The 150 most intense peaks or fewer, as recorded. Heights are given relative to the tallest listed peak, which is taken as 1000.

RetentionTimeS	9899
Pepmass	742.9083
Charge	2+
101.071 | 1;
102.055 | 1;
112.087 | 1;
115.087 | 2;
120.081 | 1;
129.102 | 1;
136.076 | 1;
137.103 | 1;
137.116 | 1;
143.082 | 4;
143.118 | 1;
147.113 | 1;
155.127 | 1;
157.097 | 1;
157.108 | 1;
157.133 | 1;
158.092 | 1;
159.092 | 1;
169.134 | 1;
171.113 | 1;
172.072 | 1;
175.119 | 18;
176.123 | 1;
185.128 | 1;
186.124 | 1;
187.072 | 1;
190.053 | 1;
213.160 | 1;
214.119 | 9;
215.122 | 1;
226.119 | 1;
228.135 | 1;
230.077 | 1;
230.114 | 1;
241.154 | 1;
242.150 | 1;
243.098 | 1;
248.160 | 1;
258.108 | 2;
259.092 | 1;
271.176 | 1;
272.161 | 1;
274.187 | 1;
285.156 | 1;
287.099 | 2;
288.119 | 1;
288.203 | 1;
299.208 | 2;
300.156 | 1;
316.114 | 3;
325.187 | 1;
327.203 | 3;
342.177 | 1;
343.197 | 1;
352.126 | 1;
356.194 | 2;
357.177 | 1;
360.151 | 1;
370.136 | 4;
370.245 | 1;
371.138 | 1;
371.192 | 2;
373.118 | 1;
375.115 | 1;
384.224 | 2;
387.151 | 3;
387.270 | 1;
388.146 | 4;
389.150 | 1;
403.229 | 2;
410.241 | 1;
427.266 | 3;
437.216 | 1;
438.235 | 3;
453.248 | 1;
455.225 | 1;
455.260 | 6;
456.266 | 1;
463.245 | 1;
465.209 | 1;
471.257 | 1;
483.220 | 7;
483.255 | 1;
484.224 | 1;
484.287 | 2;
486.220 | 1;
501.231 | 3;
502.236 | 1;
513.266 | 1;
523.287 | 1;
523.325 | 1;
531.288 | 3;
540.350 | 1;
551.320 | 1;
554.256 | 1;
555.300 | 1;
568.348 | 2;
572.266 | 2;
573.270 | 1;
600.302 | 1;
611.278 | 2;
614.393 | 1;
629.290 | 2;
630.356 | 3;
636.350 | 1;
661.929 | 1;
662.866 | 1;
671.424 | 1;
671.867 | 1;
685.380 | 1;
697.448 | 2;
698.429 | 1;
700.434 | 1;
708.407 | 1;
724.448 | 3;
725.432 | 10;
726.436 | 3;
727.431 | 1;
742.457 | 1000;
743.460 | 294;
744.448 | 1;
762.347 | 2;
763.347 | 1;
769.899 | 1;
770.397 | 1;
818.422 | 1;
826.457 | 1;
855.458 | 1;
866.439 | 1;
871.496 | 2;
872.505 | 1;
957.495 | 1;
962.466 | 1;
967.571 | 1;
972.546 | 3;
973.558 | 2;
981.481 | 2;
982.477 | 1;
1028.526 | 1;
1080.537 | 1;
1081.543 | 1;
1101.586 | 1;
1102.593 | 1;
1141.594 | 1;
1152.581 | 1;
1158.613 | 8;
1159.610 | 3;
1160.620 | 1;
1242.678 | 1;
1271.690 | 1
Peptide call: [+43.0058]-VALGETQLVQEVR - 0.99
Intensity explained: 7%
From protein: Probable RNA-binding protein 19 (RBM19, Q9Y4C8)
Protein positions: 552-564
Assignments: imm. Q = 101.07 | imm. E = 102.06 | imm. R-NH3 = 112.09 | a1 = 115.09 | b1 = 143.08 | int(LG-CO) = 143.12 | y1-H2O = 157.11 | int(AL-CO) = 157.13 | y1-NH3 = 158.09 | int(LG) = 171.11 | y1 = 175.12 | y1 isotope = 176.12 | int(AL) = 185.13 | a2 = 186.12 | int(GE) = 187.07 | int(LV) = 213.16 | b2 = 214.12 | b2 isotope = 215.12 | int(VQ) = 228.14 | int(TQ) = 230.11 | int(QL) = 242.15 | int(QE) = 258.11 | y2 = 274.19 | int(GET) = 288.12 | a3 = 299.21 | int(LGE) = 300.16 | int(TQL-H2O) = 325.19 | b3 = 327.20 | int(TQL) = 343.20 | int(VQE) = 357.18 | int(ALGE) = 371.19 | b4 = 384.22 | y3 = 403.23 | b5 = 513.27 | y4 = 531.29 | y5 = 630.36 | y11++ = 636.35 | y12-H2O++ = 662.87 | y12++ = 671.87 | y6-H2O = 725.43 | y6-H2O isotope = 726.44 | b8 = 855.46 | y7 = 871.50 | y7 isotope = 872.51 | y8 = 972.55 | y8 isotope = 973.56 | y9 = 1101.59 | y9 isotope = 1102.59 | y10-NH3 = 1141.59 | y10 = 1158.61 | y10 isotope = 1159.61 | y10 2nd isotope = 1160.62 | y11 = 1271.69

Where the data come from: Organism of origin: Homo sapiens. The sample: material: cells; strain: 143B.TK- and its rho0 derivative (mixed); method: SILAC labelling, Q Exactive; silac mix: rho0 cells versus parental 143B.TK- cells. The digesting enzyme was trypsin. Fragmentation = HCD.